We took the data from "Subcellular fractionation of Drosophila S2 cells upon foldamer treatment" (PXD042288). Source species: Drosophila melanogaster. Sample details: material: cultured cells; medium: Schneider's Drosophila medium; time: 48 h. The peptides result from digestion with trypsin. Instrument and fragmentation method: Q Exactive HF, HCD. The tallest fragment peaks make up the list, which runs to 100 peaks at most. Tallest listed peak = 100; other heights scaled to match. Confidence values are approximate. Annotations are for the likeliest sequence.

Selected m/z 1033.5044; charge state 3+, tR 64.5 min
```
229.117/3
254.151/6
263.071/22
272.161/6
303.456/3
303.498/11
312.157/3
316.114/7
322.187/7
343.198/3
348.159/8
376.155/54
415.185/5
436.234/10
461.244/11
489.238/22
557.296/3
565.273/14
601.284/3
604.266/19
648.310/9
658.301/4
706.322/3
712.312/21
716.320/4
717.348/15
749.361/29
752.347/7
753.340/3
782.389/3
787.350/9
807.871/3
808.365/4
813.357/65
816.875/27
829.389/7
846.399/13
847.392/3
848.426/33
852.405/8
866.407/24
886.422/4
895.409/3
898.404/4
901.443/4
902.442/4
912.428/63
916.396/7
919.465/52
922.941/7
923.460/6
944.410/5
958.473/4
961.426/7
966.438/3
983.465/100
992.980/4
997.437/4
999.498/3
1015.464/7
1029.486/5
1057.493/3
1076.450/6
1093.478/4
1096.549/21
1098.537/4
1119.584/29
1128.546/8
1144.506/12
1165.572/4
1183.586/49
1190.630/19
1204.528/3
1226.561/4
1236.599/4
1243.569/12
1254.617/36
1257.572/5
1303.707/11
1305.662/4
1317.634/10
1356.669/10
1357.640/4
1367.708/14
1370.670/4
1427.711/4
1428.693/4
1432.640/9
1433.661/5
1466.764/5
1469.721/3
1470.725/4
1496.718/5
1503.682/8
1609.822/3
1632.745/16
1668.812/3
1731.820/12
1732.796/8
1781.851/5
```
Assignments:
| m/z | ion |
|---|---|
| 322.187 | y2 +FR |
| 436.234 | y3 +N |
| 565.273 | y4 +E |
| 712.312 | y5 +M[+15.9949] |
| 813.357 | y6 +T |
| 912.428 | y7 +V |
| 983.465 | y8 +A |
| 1096.549 | y9 +L |
| 1183.586 | y10 +S |
| 1254.617 | y11 +A |
| 1367.708 | y12 +L |
| 1466.764 | y13 +V |
| 1781.851 | y16 +DAE |
| 263.071 | b2 +M[+15.9949]D |
| 376.155 | b3 +L |
| 489.238 | b4 +I |
| 604.266 | b5 +D |
| 717.348 | b6 +L |
| 846.399 | b7 +E |
| 961.426 | b8 +D |
| 1076.450 | b9 +D |
| 1204.528 | b10 +K |
| 1317.634 | b11 +I |
| 1432.640 | b12 +D |
| 1503.682 | b13 +A |
| 752.347 | b13^2 |
| 1632.745 | b14 +E |
| 816.875 | b14^2 |
| 1731.820 | b15 +V |
| 866.407 | b15^2 |
| 922.941 | b16^2 +L |
| 958.473 | b17^2 +A |
| 648.310 | y5-64 |
| 749.361 | y6-64 |
| 848.426 | y7-64 |
| 895.409 | y7-17 |
| 919.465 | y8-64 |
| 966.438 | y8-17 |
| 1119.584 | y10-64 |
| 1165.572 | y10-18 |
| 1236.599 | y11-18 |
| 1303.707 | y12-64 |
| 312.157 | b3-64 |
| 807.871 | b14-18^2 |
| 808.365 | b14-17^2 |
| 992.980 | b18-18^2 |
| 348.159 | a3 |
| 461.244 | a4 |
| 229.117 | DL internal |
| 254.151 | LAS-18 internal |
| 272.161 | LAS internal |
| 316.114 | DAE internal |
| 343.198 | ASLA internal |
| 415.185 | DAEV internal |
Possible peptides:
1. M[+15.9949]DLIDLEDDKIDAEVLASLAVTM[+15.9949]ENFR	99%
Mods: oxidation on M1 and oxidation on M23
Calculated mass: 3097.4835 Da
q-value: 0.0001
Order not fixed by the main ion series: M1-D2, F26-R27